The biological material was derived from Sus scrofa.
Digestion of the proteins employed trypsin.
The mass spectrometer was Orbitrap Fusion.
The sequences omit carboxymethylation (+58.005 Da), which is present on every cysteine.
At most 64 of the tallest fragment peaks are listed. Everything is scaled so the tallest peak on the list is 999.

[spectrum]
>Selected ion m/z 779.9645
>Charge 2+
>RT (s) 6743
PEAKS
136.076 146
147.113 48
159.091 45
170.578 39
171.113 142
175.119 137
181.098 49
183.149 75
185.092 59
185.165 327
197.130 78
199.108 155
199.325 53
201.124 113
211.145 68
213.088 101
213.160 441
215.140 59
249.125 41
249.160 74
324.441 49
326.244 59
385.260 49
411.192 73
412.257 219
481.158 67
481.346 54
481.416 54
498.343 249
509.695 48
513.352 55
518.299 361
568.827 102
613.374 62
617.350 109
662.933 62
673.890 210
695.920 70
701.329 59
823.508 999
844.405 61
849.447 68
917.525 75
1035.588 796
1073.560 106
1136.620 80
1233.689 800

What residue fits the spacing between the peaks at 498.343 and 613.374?
A difference of 115.031 is observed; it matches aspartate (D), residue mass 115.027.

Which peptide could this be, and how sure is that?
LVLPTPDPLDLPLR
Probability: 99%

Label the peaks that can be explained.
{"y1": 175.119, "y3": 385.260, "y4": 498.343, "y5": 613.374, "y7": 823.508, "y7++": 412.257, "y9": 1035.588, "y9++": 518.299, "y10": 1136.620, "y10++": 568.827, "y11": 1233.689, "y11++": 617.350, "y12++": 673.890, "b2": 213.160, "b3": 326.244, "a2": 185.165, "internal PT-CO": 171.113, "internal PT-H2O": 181.098, "internal LP-CO": 183.149, "internal PD-CO": 185.092, "internal PT": 199.108, "internal LP": 211.145, "internal PD": 213.088, "internal PTPD": 411.192}

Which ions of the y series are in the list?
y1, y3, y4, y5, y7, y9, y10, y11 and y12.

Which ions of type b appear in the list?
b2 and b3.